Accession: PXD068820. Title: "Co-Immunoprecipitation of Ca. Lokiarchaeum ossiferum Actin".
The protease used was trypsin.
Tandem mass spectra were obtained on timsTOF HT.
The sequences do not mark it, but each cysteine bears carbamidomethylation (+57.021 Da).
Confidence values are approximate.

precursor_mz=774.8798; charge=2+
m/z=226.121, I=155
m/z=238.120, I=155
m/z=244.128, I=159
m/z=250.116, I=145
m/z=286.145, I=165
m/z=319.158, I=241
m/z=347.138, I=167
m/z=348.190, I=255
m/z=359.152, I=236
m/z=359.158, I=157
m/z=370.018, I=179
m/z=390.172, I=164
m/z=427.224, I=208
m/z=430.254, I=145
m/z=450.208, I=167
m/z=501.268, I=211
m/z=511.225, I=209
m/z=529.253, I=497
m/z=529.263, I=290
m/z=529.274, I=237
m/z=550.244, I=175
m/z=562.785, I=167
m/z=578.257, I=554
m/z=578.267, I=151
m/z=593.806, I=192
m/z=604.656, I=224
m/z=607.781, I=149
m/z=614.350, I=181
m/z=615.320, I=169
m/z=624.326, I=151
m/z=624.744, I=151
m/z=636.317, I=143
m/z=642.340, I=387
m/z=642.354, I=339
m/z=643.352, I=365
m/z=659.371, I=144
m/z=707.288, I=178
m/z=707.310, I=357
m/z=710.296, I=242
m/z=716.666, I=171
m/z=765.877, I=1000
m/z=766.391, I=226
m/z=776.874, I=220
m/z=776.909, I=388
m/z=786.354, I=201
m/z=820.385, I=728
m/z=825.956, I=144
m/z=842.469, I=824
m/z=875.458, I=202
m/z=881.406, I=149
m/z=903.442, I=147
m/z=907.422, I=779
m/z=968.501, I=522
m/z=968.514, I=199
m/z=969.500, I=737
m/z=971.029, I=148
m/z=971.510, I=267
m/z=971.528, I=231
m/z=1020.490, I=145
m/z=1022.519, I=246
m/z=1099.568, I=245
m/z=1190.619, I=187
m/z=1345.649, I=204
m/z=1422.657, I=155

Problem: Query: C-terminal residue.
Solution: Lysine (K)

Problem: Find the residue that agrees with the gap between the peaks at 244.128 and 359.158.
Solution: Here the gap is 115.030, a match for aspartate (D) with its residue mass of 115.027.

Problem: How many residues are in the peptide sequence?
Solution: 14 residues.

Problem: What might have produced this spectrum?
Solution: KDDGILSLEQMDGK
Estimated probability: 99%

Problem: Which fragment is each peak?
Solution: 765.877 is prec-H2O^2, 842.469 is b8, 907.422 is y8, 820.385 is y7, 578.257 is y5, 642.340 is b6, 707.310 is y6, 529.263 is b5, 971.510 is b9, 1099.568 is b10, 319.158 is y3, 501.268 is a5, 1345.649 is b12, 1190.619 is y11, 614.350 is a6, 450.208 is y4, 244.128 is b2, 359.158 is b3, 226.121 is b2-H2O, 624.326 is b6-H2O, 1020.490 is y9

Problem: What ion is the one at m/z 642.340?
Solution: The ion at m/z 642.340 is b6, corresponding to the first 6 residues (KDDGIL), charge 1+.

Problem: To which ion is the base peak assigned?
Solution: At m/z 765.877 the ion is prec-H2O^2, which denotes the whole peptide after loss of water.

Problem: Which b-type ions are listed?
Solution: b2, b3, b5, b6, b8, b9, b10 and b12.